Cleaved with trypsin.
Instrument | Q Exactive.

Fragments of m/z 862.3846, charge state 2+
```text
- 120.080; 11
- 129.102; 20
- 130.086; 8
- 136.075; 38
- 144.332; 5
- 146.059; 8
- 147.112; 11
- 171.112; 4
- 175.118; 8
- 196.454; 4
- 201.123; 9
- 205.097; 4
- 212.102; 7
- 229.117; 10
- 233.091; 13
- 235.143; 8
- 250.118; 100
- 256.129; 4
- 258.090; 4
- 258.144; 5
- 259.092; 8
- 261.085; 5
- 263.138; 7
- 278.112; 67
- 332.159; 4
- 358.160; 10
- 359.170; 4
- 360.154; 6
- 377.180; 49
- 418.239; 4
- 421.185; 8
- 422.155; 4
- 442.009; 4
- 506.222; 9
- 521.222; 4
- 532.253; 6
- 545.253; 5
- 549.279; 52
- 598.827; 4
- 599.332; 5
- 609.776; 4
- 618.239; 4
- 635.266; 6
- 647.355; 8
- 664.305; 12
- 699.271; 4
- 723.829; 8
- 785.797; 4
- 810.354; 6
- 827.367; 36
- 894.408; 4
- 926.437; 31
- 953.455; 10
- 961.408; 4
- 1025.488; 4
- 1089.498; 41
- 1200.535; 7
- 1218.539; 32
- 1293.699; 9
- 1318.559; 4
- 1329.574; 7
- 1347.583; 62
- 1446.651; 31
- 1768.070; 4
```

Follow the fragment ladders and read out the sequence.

At charge 2+, a precursor m/z of 862.3846 gives a neutral mass of 1722.755 Da.

In the y series, reading runs from the C-terminus and begins at water plus a proton (19.018):
y1 147.112: +128.094 = K
y3 418.239: +271.127 = a gap (could be D + R, in either order)
y4 549.279: +131.040 = M
y5 664.305: +115.026 = D
y6 827.367: +163.062 = Y
y7 926.437: +99.070 = V
y8 1089.498: +163.061 = Y
y9 1218.539: +129.041 = E
y10 1347.583: +129.044 = E
y11 1446.651: +99.068 = V
The gap from the last y ion to the whole peptide (MH+) is 277.11, which corresponds to a gap (could be N + Y, in either order)

b series, read from the N-terminus, beginning at a proton (1.007):
b2 278.112: +277.105 = a gap (could be N + Y, in either order)
b3 377.180: +99.068 = V
b4 506.222: +129.042 = E
b5 635.266: +129.044 = E

So far the sequence reads [277.105]VEEYVYDM[271.127]K, with masses in place of the unread parts.

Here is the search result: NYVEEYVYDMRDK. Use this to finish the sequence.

The gap of 277.105 is NY, calculated 277.106.
The gap of 271.127 is RD, calculated 271.128.
Total: 1722.756 Da calculated, 1722.755 Da from the precursor.

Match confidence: 99%
Matched peaks:
250.118	a2
278.112	b2
1347.583	y10
549.279	y4
377.180	b3
1089.498	y8
136.075	Y immonium
827.367	y6
1218.539	y9
1446.651	y11
926.437	y7
129.102	y1-H2O
664.305	y5
147.112	y1
229.117	int VE
358.160	int VEE
201.123	int VE-CO
506.222	b4
235.143	int YV-CO
130.086	y1-NH3
259.092	int EE
723.829	y11++
1329.574	y10-H2O
263.138	int YV
1200.535	y9-H2O
635.266	b5
360.154	b3-NH3
532.253	y4-NH3
545.253	y8++
261.085	b2-NH3
418.239	y3
521.222	int YVEE
359.170	b3-H2O
422.155	int EEY
618.239	b5-NH3
609.776	y9++